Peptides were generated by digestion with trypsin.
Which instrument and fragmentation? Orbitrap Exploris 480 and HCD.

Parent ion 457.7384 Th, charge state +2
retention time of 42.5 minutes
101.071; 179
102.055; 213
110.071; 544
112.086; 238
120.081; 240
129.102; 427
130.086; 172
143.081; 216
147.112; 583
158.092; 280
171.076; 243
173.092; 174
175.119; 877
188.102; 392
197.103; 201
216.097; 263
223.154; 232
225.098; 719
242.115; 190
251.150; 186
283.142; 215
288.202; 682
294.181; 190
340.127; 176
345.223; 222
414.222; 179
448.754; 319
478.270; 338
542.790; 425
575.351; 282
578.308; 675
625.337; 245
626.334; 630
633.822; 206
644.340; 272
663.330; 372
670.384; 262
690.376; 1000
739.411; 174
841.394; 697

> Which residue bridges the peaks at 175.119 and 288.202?
It works out to 113.083, which fits leucine or isoleucine (L/I) (residue mass 113.084).

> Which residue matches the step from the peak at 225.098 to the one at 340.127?
A residue mass of 115.027, that of aspartate (D), matches the observed gap of 115.029.

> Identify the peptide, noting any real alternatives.
SHDLSSLR
Match confidence: confident

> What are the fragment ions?
690.376 y(6), 175.119 y(1), 225.098 b(2), 288.202 y(2), 110.071 imm H, 575.351 y(5), 158.092 y(1)-NH3, 112.086 imm R-NH3, 197.103 a(2), 414.222 y(7)++, 340.127 b(3)

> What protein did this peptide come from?
Acetoacetyl-coenzyme A synthetase (acsA1, Q1ML91, Rhizobium johnstonii), residues 379 to 386; number of other genes with the same peptide: 17.

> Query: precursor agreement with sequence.
The calculated m/z equals 457.7381; accordingly, the error equals +0.5 ppm.

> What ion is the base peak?
m/z 690.376, ion y(6), the last 6 residues (DLSSLR), charge 1+.

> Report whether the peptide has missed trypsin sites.
Missed cleavages: none.